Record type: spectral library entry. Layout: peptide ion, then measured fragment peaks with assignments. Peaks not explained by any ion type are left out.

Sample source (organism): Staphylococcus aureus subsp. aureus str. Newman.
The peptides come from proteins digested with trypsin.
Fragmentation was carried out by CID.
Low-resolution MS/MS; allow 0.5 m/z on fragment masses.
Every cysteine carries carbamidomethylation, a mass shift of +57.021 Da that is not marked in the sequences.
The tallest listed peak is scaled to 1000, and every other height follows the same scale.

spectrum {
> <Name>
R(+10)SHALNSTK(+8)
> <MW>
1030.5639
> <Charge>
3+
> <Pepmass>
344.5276
MZ         Intensity  annotation
--------------------------------
137.15     219        y1-H2O
155.13     142        y1
196.15     508        b3^2
231.61     598        b4^2
254.15     82         b2
256.19     84         y2
285.63     101        y5^2
288.16     249        b5^2
326.17     153        y3-NH3
379.75     446        b7-H2O^2
388.81     230        b7^2
391.20     1000       b3
392.27     89         b3+i
439.37     257        b8^2
457.27     892        y4
458.23     83         y4+i
462.28     539        b4
570.36     623        y5
571.43     110        y5+i
575.43     129        b5
641.42     323        y6
642.50     69         y6+i
}
Confidence in the match: 95%

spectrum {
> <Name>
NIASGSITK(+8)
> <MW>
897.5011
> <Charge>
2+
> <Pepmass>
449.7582
MZ         Intensity  annotation
--------------------------------
155.15     33         y1
200.12     260        a2
228.09     198        b2
299.15     56         b3
386.24     27         b4
392.81     28         y8^2
440.47     419        precursor-H2O^2
513.43     55         y5
600.42     160        y6
653.47     22         y7-H2O
671.50     1000       y7
}
Confidence in the match: 99%